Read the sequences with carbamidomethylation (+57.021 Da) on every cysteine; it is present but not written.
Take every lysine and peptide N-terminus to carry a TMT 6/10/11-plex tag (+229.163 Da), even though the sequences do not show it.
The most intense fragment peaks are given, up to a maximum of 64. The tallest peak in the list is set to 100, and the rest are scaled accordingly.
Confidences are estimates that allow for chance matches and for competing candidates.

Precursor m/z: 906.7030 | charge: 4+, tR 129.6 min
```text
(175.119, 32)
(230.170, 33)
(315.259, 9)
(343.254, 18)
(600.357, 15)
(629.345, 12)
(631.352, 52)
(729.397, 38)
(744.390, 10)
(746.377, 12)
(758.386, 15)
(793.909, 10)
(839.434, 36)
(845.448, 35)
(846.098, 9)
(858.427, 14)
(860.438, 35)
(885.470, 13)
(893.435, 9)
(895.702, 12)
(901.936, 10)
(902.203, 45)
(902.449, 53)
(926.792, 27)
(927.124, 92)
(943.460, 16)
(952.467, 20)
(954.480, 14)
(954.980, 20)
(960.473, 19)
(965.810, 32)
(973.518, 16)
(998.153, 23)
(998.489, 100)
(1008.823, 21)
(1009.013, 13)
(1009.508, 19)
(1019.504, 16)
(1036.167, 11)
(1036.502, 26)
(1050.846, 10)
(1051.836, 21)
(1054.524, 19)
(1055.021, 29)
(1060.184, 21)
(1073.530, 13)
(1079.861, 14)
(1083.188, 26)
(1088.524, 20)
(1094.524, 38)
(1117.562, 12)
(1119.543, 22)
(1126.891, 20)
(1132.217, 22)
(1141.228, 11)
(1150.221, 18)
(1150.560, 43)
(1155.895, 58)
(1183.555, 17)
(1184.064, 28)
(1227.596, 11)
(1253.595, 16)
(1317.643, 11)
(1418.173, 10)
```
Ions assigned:
m/z 175.12: y1 +R
m/z 631.35: y6
m/z 746.38: y7 +D
m/z 845.45: y8 +V
m/z 960.47: y9 +D
m/z 1088.52: y10 +Q
m/z 954.48: y17²⁺
m/z 1054.52: y19²⁺ +AE
m/z 1183.56: y21²⁺ +EE
m/z 343.25: b1 +L
m/z 600.36: b3 +QE
m/z 729.40: b4 +E
m/z 860.44: b5 +M
m/z 973.52: b6 +L
m/z 629.35: b8²⁺ +QR
m/z 758.39: b10²⁺ +EE
m/z 793.91: b11²⁺ +A
m/z 858.43: b12²⁺ +E
m/z 901.94: b13²⁺ +S
m/z 952.47: b14²⁺ +T
m/z 1009.01: b15²⁺ +L
m/z 926.79: b21³⁺
m/z 998.15: b23³⁺ +VD
m/z 1036.17: b24³⁺ +N
m/z 1150.22: b28³⁺
m/z 1227.60: y11-NH3
m/z 902.45: y16-NH3²⁺
m/z 893.44: b13-NH3²⁺
m/z 315.26: a1
m/z 902.20: p-NH3⁴⁺
m/z 230.17: whole tag
m/z 927.12: b21³⁺+i
m/z 954.98: y17²⁺+i
m/z 998.49: b23³⁺+i
m/z 1009.51: b15²⁺+i
m/z 1036.50: b24³⁺+i
m/z 1055.02: y19²⁺+i
m/z 1150.56: b28³⁺+i
m/z 1184.06: y21²⁺+i
What it could be:
  LQEEMLQREEAESTLQSFRQDVDNASLAR at M+1 [uncertain, 50%]
  LQEEMLQREEAESTLQ[Deamidated]SFRQDVDNASLAR [outside chance, 35%]
  something else [outside chance, 15%]
Deamidation and a 13C precursor both add about 1 Da.
Species: Felis catus

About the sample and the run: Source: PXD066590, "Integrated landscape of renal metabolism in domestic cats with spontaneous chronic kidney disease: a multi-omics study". In terms of species, the sample is from Felis catus. The sample: material: kidney medulla. The peptides come from proteins digested with trypsin. Tandem mass spectra were obtained on Orbitrap Fusion Lumos.